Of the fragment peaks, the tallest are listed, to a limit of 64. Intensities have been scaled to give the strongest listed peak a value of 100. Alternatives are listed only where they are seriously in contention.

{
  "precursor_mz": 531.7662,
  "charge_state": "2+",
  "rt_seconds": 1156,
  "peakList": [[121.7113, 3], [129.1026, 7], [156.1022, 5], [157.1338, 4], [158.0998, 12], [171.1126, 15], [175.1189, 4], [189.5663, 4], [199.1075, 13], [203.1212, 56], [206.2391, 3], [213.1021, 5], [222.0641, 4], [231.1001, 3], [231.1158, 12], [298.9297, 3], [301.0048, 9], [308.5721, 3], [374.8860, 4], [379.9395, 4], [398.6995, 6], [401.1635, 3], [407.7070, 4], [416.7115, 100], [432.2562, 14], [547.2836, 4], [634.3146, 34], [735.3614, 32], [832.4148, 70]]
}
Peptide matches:
1) MVPTSDK(lac)GR | 90%
Calculated mass: 1061.5175 Da
Mass error: +0.3 ppm
Ions assigned:
416.7115  y(7)++
832.4148  y(7)
203.1212  a(2)
634.3146  y(5)
735.3614  y(6)
171.1126  int PT-CO
432.2562  y(3)
199.1075  int PT
231.1158  b(2)
547.2836  y(4)
175.1189  y(1)
407.7070  y(7)-H2O++
401.1635  int PTSD

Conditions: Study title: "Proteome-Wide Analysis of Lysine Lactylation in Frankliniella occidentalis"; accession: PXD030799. The sample was sourced from Frankliniella sp. BIOUG14947-G11. Conditions of this sample: material: whole insect; extract: anti-lactyllysine immunoaffinity enrichment. The digestion used trypsin. Tandem mass spectra were obtained on Q Exactive HF by means of HCD fragmentation.